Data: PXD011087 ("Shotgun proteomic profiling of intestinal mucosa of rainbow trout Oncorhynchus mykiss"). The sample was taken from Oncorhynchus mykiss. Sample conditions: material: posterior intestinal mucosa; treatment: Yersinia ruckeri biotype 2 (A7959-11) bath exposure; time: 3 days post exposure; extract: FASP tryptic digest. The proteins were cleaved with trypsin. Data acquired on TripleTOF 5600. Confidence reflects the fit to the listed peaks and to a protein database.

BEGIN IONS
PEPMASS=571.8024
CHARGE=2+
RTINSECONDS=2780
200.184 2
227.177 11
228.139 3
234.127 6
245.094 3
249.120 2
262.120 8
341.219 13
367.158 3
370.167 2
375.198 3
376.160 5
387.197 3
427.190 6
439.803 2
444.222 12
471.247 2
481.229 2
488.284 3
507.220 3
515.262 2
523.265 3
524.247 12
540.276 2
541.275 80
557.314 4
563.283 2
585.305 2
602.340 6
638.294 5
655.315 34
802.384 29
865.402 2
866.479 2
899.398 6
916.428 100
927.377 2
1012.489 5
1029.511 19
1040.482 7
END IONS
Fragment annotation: y3 (387.197), y4 (444.222), y5 (541.275), y6 (655.315), y7 (802.384), y8 (916.428), y9 (1029.511), y9++ (515.262), b2 (227.177), b3 (341.219), b4 (488.284), b5 (602.340), y3-NH3 (370.167), y4-NH3 (427.190), y5-H2O (523.265), y5-NH3 (524.247), y6-NH3 (638.294), y8-NH3 (899.398), y9-NH3 (1012.489), b5-NH3 (585.305), p-NH3++ (563.283), internal NF (262.120), internal NFN (376.160)
Hits:
1) ILNFNPGPDR - 0.50
2) IINFNPGPDR - 0.50
Mass alone cannot separate the I and L versions.